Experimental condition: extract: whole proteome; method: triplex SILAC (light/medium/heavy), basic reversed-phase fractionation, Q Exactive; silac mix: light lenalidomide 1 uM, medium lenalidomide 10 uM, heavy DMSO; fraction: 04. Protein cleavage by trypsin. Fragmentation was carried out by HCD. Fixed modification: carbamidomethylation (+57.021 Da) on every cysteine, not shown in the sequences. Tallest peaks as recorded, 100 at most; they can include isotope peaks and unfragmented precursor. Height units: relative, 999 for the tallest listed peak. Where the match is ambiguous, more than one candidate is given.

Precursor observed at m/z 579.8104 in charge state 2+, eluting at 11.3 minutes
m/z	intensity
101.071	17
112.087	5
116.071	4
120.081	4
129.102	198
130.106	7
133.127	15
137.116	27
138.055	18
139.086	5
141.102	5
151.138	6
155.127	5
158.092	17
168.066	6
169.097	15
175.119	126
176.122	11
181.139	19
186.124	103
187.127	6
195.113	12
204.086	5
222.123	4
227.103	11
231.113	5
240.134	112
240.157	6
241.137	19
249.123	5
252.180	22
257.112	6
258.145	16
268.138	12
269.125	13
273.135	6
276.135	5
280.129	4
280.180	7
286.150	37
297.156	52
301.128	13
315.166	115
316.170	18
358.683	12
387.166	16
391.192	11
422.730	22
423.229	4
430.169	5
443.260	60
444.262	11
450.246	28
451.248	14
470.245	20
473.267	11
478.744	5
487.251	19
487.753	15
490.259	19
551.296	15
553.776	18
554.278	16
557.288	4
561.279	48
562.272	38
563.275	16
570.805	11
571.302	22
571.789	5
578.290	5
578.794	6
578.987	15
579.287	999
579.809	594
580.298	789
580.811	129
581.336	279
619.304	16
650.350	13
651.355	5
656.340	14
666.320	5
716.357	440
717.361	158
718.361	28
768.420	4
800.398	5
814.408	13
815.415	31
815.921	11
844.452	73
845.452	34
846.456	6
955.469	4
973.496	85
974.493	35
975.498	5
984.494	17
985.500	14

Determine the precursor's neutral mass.
Computed: 1157.606 Da. Method: (m/z − 1.00728) × 2.

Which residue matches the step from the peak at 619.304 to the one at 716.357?
The interval measures 97.053 and matches proline (P), residue mass 97.053.

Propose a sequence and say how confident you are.
1) GKEKPEVTDR - 99%

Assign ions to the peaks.
immonium R-NH3 112.087
y1-NH3 158.092
b2-NH3 169.097
y1 175.119
y1+i 176.122
b2 186.124
b2+i 187.127
internal PE 227.103
internal KE-H2O 240.134
internal KE-H2O+i 241.137
internal KE 258.145
b3-H2O 297.156
b3 315.166
b3+i 316.170
y6²⁺ 358.683
y3 391.192
y7²⁺ 422.730
y7²⁺+i 423.229
b4 443.260
b4+i 444.262
y8²⁺ 487.251
y8²⁺+i 487.753
y4 490.259
y9²⁺ 551.296
parent-H2O²⁺ 570.805
parent²⁺ 579.809
y5 619.304
y6 716.357
y6+i 717.361
y6+2i 718.361
b7 768.420
y7 844.452
y7+i 845.452
y7+2i 846.456
y8 973.496
y8+i 974.493
y8+2i 975.498
b9 984.494
b9+i 985.500

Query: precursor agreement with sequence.
Calc. m/z 579.8093, error +1.9 ppm.